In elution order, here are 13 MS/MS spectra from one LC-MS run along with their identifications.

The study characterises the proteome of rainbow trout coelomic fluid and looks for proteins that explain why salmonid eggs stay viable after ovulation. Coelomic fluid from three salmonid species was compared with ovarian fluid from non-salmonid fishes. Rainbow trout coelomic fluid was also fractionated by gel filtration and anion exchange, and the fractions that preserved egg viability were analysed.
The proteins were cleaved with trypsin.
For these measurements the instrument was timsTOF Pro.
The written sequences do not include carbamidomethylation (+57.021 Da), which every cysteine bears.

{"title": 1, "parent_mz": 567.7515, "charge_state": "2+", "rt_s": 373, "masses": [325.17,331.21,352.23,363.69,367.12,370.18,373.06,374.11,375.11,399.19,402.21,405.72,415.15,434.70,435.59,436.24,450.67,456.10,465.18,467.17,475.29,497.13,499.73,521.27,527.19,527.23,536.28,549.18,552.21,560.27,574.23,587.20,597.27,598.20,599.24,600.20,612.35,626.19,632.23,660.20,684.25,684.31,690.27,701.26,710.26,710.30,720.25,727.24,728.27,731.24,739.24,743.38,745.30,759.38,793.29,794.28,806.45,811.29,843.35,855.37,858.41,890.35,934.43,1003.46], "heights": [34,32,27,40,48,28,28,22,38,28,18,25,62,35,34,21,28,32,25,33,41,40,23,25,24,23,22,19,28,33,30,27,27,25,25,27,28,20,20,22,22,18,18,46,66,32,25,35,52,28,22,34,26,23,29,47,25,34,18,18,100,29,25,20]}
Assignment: M[+15.9949]EDMHSQIK
How sure: high
Matched intensity: 12%
Backbone bonds with an ion: 4 of 8
From protein: Apolipoprotein A-Ib (apoa1b, A0A8C9ZIM2)
Fragment annotation:
mz,ion
858.41,y7
475.29,y4
743.38,y6
612.35,y5
660.20,b5

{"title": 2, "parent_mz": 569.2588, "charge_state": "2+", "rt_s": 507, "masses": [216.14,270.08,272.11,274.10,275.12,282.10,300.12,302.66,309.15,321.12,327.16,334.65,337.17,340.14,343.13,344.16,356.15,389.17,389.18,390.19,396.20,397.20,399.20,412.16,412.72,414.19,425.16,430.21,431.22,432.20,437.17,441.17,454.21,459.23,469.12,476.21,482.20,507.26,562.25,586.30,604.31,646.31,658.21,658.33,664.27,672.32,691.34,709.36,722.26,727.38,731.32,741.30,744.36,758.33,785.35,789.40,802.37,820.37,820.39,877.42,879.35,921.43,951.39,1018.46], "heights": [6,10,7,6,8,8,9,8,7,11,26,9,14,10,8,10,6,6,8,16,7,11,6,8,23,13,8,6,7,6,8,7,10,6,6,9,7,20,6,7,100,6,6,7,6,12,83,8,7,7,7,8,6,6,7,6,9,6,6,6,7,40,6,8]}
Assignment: TDTESPTQMK
How sure: very high
Matched intensity: 47%
Backbone bonds with an ion: 5 of 9
From protein: Fibronectin (fn1b, A0A8D0D7V2)
Fragment annotation:
mz,ion
604.31,y5
691.34,y6
921.43,y8
327.16,internal-PTQ
507.26,y4
337.17,y6-H2O++
414.19,internal-SPTQ
802.37,y7-H2O
300.12,b3-H2O
302.66,y5++
389.18,y3-NH3
1018.46,y9-H2O
586.30,y5-H2O
820.39,y7

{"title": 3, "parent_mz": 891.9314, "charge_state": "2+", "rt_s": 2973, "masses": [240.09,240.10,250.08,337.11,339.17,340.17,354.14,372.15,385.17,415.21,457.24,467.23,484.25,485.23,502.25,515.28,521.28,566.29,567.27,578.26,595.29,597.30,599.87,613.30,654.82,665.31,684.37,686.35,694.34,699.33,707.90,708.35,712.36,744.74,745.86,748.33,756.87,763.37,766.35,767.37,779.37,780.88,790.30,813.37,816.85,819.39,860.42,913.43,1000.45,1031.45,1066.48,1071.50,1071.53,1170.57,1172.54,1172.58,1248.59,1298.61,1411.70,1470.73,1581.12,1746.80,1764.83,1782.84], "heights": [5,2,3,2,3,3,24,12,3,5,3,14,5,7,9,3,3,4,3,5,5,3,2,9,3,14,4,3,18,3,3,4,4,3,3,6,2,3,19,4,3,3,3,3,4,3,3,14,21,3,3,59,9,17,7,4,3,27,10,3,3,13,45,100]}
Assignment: EQNLQVASFTYSHMK
How sure: very high
Matched intensity: 69%
Backbone bonds with an ion: 11 of 14
From protein: Vitellogenin-1-like (LOC116055247, A0A8D0DBR7)
Fragment annotation:
mz,ion
1782.84,p
1071.50,y9
1298.61,y11
354.14,b3-H2O
1000.45,y8
766.35,y6
694.34,b6-H2O
1170.57,y10
467.23,b4-H2O
913.43,y7
665.31,y5
372.15,b3
1411.70,y12
502.25,y4
613.30,b5
485.23,b4
748.33,y6-H2O
415.21,y3
484.25,internal-QNLQ
595.29,b5-H2O
240.09,b2-H2O
712.36,b6
763.37,y13++
457.24,a4

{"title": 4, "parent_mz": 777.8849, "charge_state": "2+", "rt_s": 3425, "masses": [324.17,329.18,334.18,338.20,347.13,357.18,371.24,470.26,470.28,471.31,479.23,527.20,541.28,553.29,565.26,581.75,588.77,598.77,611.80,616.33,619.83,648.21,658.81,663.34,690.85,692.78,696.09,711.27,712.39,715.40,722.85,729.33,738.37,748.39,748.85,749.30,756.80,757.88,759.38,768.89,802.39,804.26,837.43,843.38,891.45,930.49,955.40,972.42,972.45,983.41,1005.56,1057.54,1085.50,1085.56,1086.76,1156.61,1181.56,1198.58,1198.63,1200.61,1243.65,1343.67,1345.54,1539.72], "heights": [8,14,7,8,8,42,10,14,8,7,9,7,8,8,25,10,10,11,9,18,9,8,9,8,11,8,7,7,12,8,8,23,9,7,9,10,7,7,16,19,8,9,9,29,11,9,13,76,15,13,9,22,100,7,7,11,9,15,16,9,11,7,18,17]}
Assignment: NELLLENYNNYR
How sure: high
Matched intensity: 39%
Backbone bonds with an ion: 5 of 11
From protein: Myosin-9 (LOC116046725, A0A8D0A284)
Fragment annotation:
mz,ion
1085.50,y8
972.42,y7
357.18,b3
843.38,y6
729.33,y5
1198.58,y9
470.26,b4
329.18,a3
955.40,y7-NH3
712.39,b6
1181.56,y9-NH3

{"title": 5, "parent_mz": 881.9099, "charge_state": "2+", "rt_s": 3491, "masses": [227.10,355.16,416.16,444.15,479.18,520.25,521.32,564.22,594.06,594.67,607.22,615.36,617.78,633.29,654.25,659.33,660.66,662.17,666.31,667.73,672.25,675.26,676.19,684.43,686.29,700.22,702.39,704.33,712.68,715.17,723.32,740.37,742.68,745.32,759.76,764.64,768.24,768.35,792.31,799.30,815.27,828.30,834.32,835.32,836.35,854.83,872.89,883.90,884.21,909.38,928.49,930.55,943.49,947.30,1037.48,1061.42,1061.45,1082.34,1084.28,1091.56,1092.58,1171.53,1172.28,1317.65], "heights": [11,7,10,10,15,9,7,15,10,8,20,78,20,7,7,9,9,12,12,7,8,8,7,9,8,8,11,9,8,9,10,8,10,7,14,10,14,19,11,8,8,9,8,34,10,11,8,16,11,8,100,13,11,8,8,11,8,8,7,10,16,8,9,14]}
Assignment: VECGPEYPESPPFVR
How sure: high
Matched intensity: 35%
Backbone bonds with an ion: 5 of 14
From protein: Ubiquitin-conjugating enzyme E2 variant 1 (LOC116043616, A0A8C9ZHT0)
Fragment annotation:
mz,ion
928.49,y8
615.36,y5
835.32,b7
1317.65,y11
1061.42,b9
702.39,y6
1091.56,y9
444.15,internal-ECGP
659.33,y11++
872.89,p-H2O++
654.25,b6-H2O

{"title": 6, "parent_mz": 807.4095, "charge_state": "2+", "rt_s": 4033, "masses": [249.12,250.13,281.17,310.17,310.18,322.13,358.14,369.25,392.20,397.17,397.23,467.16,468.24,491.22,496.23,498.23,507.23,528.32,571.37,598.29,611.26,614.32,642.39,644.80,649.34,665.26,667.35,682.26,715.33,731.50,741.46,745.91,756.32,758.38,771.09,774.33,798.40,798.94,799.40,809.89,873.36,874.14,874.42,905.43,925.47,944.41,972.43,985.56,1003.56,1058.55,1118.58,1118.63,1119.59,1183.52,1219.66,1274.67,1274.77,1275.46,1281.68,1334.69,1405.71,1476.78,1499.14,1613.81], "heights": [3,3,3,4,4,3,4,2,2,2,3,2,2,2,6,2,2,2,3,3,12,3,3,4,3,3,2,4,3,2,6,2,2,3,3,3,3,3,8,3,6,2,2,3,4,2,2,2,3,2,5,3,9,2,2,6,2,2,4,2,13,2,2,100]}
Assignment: HAMGVDFDVAPSLVR
How sure: very high
Matched intensity: 56%
Backbone bonds with an ion: 9 of 14
From protein: Complement component 5 (c5, A0A8C9XJE4)
Fragment annotation:
mz,ion
1613.81,p
1405.71,y13
611.26,b6
496.23,b5
873.36,b8
741.46,y7
1274.67,y12
1118.58,y10
322.13,b3-H2O
1003.56,y9
798.40,p-H2O++
642.39,y6
571.37,y5
1476.78,y14
985.56,y9-H2O
397.17,b4
972.43,b9

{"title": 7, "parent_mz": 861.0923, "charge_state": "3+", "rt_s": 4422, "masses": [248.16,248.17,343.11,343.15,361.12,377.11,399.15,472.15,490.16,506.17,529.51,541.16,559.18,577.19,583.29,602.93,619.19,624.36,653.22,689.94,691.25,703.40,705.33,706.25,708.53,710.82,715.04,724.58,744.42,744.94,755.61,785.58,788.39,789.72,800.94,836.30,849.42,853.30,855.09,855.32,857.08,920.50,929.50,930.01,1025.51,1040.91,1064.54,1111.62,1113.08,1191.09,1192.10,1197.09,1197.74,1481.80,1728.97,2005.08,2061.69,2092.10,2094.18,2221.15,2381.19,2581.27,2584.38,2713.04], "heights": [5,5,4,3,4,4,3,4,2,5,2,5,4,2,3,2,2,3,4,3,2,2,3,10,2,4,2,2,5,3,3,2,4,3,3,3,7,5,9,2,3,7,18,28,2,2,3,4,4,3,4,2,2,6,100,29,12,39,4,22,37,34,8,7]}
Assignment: EACESFEPGSIQYRPIGIALDTK
How sure: high
Matched intensity: 65%
Backbone bonds with an ion: 8 of 22
From protein: Pyruvate kinase (pkma, A0A8D0CUU3)
Fragment annotation:
mz,ion
1728.97,y16
2092.10,y19
2381.19,y21
2005.08,y18
930.01,y17++ 13C
2221.15,y20
929.50,y17++
706.25,b6-H2O
855.09,p-H2O+++
920.50,y17-H2O++
744.42,y13++
248.16,y2
853.30,b7
559.18,b5-H2O
361.12,b3
472.15,b4-H2O
343.11,b3-H2O
377.11,internal-CES
1191.09,y21++
490.16,b4
577.19,b5

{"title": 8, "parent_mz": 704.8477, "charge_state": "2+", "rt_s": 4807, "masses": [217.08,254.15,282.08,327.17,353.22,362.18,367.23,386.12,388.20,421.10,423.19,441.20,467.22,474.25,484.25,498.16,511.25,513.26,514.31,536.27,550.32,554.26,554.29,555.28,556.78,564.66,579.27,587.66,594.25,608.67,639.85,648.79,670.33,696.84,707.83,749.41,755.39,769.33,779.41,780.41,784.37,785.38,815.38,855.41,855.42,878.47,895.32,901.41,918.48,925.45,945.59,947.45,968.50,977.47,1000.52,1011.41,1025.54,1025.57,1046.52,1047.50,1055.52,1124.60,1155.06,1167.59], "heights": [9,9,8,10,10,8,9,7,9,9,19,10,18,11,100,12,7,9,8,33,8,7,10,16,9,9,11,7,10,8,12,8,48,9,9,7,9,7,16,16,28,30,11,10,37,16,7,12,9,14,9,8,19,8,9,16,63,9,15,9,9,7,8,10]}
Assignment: [-17.0265]-QLESIANWPPDR
How sure: very high
Matched intensity: 34%
Backbone bonds with an ion: 6 of 11
Fragment annotation:
mz,ion
484.25,y4
670.33,y5
536.27,b5-H2O
784.37,y6
423.19,b4-H2O
968.50,y8
467.22,y4-NH3
925.45,b8
554.29,b5
441.20,b4
855.41,y7
1055.52,y9

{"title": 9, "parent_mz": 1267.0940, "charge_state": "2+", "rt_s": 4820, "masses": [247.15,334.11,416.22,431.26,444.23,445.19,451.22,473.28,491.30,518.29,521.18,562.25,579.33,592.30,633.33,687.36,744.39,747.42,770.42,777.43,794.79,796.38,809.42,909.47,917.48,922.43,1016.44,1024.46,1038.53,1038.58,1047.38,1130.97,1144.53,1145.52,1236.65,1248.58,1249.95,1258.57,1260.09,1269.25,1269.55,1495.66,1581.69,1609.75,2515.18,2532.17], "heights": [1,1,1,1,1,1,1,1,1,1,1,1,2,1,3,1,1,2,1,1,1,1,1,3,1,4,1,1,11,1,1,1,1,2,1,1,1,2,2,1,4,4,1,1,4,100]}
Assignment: FVAISDLYEPTDDGTDSQVFASR
How sure: high
Matched intensity: 16%
Backbone bonds with an ion: 7 of 22
From protein: Rab GDP dissociation inhibitor (gdi1, A0A8D0A4L5)
Fragment annotation:
mz,ion
1038.53,b9
1495.66,y14
633.33,b6
909.47,b8
579.33,y5
1258.57,p-NH3++
431.26,b4
247.15,b2
518.29,b5

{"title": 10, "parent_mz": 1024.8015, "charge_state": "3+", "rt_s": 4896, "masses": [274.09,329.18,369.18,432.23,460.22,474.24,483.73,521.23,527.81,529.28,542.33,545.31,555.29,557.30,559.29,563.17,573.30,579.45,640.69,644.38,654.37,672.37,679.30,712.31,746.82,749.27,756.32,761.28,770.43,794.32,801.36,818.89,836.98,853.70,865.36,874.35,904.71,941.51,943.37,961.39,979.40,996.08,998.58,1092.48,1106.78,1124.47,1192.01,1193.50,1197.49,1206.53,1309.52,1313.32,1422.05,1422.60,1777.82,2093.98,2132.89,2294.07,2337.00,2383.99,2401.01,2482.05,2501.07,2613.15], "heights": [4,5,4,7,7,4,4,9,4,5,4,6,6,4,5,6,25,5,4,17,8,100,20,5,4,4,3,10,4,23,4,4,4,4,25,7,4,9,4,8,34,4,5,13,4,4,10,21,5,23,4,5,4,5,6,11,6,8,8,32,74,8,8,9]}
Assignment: MGTAVLVPTAGGDM[+15.9949]DLSYANLNADGTCWR
How sure: high
Matched intensity: 72%
Backbone bonds with an ion: 11 of 28
From protein: Prostaglandin D2 synthase b, tandem duplicate 1 (LOC116038036, A0A8C9X7M2)
Fragment annotation:
mz,ion
672.37,b7
2401.01,y22
979.40,y8
2383.99,y22-NH3
865.36,y7
573.30,b6
794.32,y6
1206.53,y10
679.30,y5
644.38,a7
1092.48,y9
2093.98,b21
1192.01,y22-H2O++
941.51,b10
2613.15,y24
521.23,y3
2337.00,y22-CH4SO
961.39,y8-H2O
2482.05,y23-H2O
654.37,b7-H2O
432.23,a5
460.22,b5
1777.82,b18-H2O
545.31,a6
555.29,b6-H2O
329.18,internal-GTAV
712.31,y12-NH3++

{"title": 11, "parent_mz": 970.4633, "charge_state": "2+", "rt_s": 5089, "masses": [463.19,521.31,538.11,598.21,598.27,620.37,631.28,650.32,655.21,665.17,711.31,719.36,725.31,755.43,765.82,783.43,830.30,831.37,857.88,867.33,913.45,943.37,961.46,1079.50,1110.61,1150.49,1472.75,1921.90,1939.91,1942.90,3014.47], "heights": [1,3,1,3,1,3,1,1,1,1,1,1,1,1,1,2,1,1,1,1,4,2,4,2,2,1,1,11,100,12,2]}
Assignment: DHTDETMLDVYVFGIGK
How sure: high
Matched intensity: 71%
Backbone bonds with an ion: 6 of 16
From protein: C3/C5 convertase (si:ch1073-280e3.1, A0A8C9ZQZ6)
Fragment annotation:
mz,ion
1939.91,p
961.46,p-H2O++
521.31,y5
598.21,b5
620.37,y6
783.43,y7
943.37,b8
1110.61,y10
463.19,b8-H2O++
830.30,b7

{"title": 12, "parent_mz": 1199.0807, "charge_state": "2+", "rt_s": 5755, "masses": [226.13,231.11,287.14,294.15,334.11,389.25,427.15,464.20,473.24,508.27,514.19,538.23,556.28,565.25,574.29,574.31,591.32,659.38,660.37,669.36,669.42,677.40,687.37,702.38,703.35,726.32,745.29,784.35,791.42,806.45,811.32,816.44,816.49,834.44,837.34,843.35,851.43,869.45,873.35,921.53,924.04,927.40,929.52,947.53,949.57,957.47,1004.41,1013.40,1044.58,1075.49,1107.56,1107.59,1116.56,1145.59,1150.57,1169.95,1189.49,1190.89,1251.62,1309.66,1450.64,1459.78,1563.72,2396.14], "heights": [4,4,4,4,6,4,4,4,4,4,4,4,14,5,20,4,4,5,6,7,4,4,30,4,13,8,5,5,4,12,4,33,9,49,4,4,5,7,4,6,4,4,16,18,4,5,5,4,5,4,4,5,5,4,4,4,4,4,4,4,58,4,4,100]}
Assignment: ELSMLIFLPNEMEDSTTGLEK
How sure: high
Matched intensity: 45%
Backbone bonds with an ion: 5 of 20
From protein: Serpin B6 (LOC116055746, A0A8D0CWI4)
Fragment annotation:
mz,ion
1450.64,y13
834.44,b7
816.44,b7-H2O
687.37,b6
574.29,b5
947.53,b8
929.52,b8-H2O
556.28,b5-H2O
806.45,a7
669.36,b6-H2O
659.38,a6
1044.58,b9
1563.72,y14

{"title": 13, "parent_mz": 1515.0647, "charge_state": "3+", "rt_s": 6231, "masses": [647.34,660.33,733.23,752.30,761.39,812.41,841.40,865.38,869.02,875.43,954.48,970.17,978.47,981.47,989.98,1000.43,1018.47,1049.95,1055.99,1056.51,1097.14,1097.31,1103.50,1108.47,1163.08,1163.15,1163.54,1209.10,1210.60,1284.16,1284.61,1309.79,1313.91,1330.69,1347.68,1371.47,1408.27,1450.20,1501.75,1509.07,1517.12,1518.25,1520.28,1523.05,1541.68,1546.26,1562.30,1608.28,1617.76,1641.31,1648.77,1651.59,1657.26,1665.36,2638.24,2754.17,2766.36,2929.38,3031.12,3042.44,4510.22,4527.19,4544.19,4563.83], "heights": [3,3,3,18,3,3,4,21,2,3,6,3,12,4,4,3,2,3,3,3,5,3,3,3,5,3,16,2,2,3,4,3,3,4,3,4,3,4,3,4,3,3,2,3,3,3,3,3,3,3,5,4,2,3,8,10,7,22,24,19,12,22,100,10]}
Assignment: LDNLQQEIDFLTALYQAELSQMQTQISETNVILSM[+15.9949]DNNR
How sure: high
Matched intensity: 29%
Backbone bonds with an ion: 11 of 38
From protein: Keratin, type II cytoskeletal 1 (KRT1, P04264)
Fragment annotation:
mz,ion
2929.38,y25
865.38,y7
3042.44,y26
752.30,y6
978.47,y8
2638.24,y23
2766.36,y24
954.48,b8
989.98,y17++
1509.07,p-H2O+++
841.40,b7
981.47,y17-NH3++
1501.75,b13
875.43,y15++
1210.60,y21-H2O++